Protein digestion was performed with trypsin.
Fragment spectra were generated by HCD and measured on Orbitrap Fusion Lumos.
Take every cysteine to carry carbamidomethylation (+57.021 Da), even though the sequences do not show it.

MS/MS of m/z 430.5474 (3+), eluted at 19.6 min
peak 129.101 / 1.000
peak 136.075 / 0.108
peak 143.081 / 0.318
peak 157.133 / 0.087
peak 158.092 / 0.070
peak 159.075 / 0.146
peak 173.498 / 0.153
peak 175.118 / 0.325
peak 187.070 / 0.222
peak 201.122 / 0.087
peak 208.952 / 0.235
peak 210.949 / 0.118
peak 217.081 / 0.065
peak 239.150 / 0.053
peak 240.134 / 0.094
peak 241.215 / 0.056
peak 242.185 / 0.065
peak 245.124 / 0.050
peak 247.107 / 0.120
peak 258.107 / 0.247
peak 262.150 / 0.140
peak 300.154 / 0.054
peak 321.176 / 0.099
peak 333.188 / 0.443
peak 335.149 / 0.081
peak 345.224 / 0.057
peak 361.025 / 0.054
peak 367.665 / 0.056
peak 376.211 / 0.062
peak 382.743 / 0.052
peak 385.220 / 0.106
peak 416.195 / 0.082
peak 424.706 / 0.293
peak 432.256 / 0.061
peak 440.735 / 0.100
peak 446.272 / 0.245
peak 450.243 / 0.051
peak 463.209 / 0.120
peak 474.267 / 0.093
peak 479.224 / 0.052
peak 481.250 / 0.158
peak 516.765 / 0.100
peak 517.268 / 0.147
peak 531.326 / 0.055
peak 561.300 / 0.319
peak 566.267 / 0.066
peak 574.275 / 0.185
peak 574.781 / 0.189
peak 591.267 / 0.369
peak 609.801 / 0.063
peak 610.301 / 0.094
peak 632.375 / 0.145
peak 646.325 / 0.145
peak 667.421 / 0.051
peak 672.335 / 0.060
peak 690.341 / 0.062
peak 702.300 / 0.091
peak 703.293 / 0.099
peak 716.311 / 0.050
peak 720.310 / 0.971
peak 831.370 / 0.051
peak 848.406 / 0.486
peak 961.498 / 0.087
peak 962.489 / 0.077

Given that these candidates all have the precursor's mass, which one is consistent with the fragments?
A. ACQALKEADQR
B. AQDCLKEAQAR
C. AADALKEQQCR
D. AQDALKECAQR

AADALKEQQCR, option C. Counting the matched b and y ions gives 3 for A, 2 for B, 14 for C and 2 for D.

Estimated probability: 99%
Assignments: 143.081 b2, 158.092 y1-NH3, 159.075 internal-AD-CO, 175.118 y1, 187.070 internal-AD, 242.185 internal-LK, 258.107 b3, 300.154 internal-DAL, 335.149 y2, 416.195 y6-NH3 2+, 424.706 y6 2+, 463.209 y3, 481.250 y7 2+, 516.765 y8 2+, 574.275 y9 2+, 574.781 y9 2+ iso1, 591.267 y4, 609.801 y10 2+, 610.301 y10 2+ iso1, 702.300 y5-H2O, 703.293 y5-NH3, 720.310 y5, 831.370 y6-NH3, 848.406 y6, 961.498 y7
Apparently also in the isolation window: QKAGESEDLASR (3+, m/z 430.88): 262.150 y2, 333.188 y3, 385.220 b4, 446.272 y4, 561.300 y5, 690.341 y6